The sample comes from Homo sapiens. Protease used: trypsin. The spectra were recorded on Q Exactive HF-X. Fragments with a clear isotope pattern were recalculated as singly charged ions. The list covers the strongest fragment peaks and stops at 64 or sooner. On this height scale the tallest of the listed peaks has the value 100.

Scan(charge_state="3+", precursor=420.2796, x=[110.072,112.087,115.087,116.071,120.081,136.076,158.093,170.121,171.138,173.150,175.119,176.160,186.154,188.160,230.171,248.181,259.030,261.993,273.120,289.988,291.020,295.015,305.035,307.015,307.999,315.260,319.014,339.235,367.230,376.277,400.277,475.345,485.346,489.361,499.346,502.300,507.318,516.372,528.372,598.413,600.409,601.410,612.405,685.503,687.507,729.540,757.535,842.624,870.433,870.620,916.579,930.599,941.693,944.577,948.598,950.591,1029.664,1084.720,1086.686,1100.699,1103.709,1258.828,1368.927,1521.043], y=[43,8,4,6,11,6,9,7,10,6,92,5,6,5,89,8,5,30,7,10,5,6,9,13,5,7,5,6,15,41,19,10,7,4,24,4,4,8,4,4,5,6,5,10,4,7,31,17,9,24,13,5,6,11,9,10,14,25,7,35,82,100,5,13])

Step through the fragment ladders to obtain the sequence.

Precursor at m/z 420.2796 and 3+, hence neutral mass 1257.817 Da.

y ions, from the C-terminus, starting at water plus a proton (19.018):
y1 175.119: +156.101 = R
y 502.300: +327.181 = an unread stretch
y 916.579: +414.279 = a gap (could be G + K(+229.16), in either order)
From the last y ion to the intact peptide (MH+): 342.25 = L/I with the terminal +229.16

b ions in order from the N-terminus, measured from a proton (1.007):
b2 400.277: +399.270 = a gap (could be A + V, or G + L/I, after taking off the terminal +229.16, in either order)
b3 757.535: +357.258 = K(+229.16)
b4 870.620: +113.085 = L/I
b6 1084.720: +214.100 = a gap (could be D + V, in either order)
Last b -> MH+ - H2O (whole peptide): 156.09 = R

b 400.277 plus y 916.579 differs from the neutral mass plus two protons by 57.02 = G

From these steps alone: (+229.16)-LGK(+229.16)L(214.100 Da)R. Any L could be I.

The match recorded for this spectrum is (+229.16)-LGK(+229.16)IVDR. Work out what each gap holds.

VD accounts for the 214.100 gap (calc. 214.095).
Total: 1257.817 Da calculated, 1257.817 Da from the precursor.

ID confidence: very likely, 95%
Peak assignments: 112.087 -> Imm-R-NH3; 158.093 -> y1-NH3; 175.119 -> y1; 230.171 -> whole tag; 273.120 -> y2-NH3; 315.260 -> a1; 400.277 -> b2; 485.346 -> b5(2+); 502.300 -> y4; 528.372 -> int GK(+229.16)I; 729.540 -> a3; 757.535 -> b3; 842.624 -> a4; 870.620 -> b4; 916.579 -> y6; 1084.720 -> b6; 1258.828 -> prec